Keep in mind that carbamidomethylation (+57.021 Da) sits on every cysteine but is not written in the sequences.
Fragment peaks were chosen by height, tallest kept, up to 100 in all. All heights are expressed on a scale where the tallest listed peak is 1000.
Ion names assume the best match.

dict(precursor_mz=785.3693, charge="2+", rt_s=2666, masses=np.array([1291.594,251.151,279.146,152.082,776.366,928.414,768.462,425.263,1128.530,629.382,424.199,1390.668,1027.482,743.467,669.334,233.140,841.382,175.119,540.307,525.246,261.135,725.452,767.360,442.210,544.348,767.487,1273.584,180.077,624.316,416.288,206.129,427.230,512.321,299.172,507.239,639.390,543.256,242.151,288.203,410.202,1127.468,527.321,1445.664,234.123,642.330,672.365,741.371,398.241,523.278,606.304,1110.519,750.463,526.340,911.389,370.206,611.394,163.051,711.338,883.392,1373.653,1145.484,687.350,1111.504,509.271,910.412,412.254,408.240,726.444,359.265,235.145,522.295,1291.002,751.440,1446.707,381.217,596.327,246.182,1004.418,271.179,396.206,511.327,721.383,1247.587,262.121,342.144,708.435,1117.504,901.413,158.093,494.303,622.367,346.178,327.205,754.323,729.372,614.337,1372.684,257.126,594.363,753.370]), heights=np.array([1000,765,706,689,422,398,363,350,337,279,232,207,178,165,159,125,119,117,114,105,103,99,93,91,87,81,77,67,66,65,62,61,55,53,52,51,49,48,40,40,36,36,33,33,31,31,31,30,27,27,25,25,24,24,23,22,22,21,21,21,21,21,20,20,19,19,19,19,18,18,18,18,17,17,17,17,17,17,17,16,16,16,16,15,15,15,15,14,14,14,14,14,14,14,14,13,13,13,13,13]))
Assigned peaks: 175.119 [y1 +R] | 288.203 [y2 +I] | 425.263 [y3 +H] | 669.334 [y5 +ED] | 841.382 [y7 +GD] | 928.414 [y8 +S] | 1027.482 [y9 +V] | 1128.530 [y10 +T] | 1291.594 [y11 +Y] | 1390.668 [y12 +V] | 180.077 [b1 +(ac)-H] | 279.146 [b2 +V] | 442.210 [b3 +Y] | 543.256 [b4 +T] | 642.330 [b5 +V] | 901.413 [b8 +SGD] | 1145.484 [b10 +ED] | 158.093 [y1-NH3] | 271.179 [y2-NH3] | 408.240 [y3-NH3] | 910.412 [y8-H2O] | 911.389 [y8-NH3] | 1110.519 [y10-H2O] | 1111.504 [y10-NH3] | 1273.584 [y11-H2O] | 261.135 [b2-H2O] | 424.199 [b3-H2O] | 525.246 [b4-H2O] | 624.316 [b5-H2O] | 883.392 [b8-H2O] | 1127.468 [b10-H2O] | 152.082 [a1] | 251.151 [a2] | 776.366 [precursor-H2O 2+]
Best hit: (ac)-HVYTVSGDEDHIR [likely, 75%]
Precursor neutral mass: 1568.724 Da

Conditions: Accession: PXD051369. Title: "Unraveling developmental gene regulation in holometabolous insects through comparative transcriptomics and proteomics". Source species: Bombyx mori. Proteins were cut into peptides with trypsin. Spectra were acquired by HCD fragmentation; the instrument was Orbitrap Exploris 480.